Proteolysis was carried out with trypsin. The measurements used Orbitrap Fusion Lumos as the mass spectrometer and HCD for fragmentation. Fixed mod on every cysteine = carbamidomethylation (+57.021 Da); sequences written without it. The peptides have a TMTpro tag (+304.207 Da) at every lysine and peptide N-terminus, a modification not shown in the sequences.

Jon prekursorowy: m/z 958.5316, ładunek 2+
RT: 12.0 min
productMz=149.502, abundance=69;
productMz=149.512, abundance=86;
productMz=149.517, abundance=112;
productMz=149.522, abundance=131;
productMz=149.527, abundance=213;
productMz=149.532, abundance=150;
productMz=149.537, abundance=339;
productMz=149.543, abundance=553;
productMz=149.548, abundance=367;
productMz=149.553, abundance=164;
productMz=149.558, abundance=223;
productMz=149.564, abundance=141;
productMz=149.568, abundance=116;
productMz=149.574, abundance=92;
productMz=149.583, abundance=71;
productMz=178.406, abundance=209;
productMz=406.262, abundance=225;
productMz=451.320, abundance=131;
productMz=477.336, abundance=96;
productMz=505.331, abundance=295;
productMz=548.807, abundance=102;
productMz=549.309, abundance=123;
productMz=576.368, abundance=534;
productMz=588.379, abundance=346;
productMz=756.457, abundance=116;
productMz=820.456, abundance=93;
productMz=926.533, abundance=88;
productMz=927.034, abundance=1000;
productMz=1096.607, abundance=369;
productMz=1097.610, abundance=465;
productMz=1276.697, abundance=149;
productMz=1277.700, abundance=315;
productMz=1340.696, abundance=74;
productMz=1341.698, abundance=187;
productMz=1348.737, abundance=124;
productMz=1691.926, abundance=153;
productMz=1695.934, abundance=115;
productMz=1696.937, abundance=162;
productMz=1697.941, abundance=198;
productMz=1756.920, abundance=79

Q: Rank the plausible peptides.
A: TVAPM[Oxidation]PPAQDHK (0.99)

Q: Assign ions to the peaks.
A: 451.320 [y1], 588.379 [y2], 1096.607 [y7], 548.807 [y7^2], 1340.696 [y9], 406.262 [b1], 505.331 [b2], 576.368 [b3], 820.456 [b5], 1276.697 [y9-64], 756.457 [b5-64], 477.336 [a2], 926.533 [p-64^2], 549.309 [y7^2+i], 1097.610 [y7+i]

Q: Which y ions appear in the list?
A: y1, y2, y7 and y9.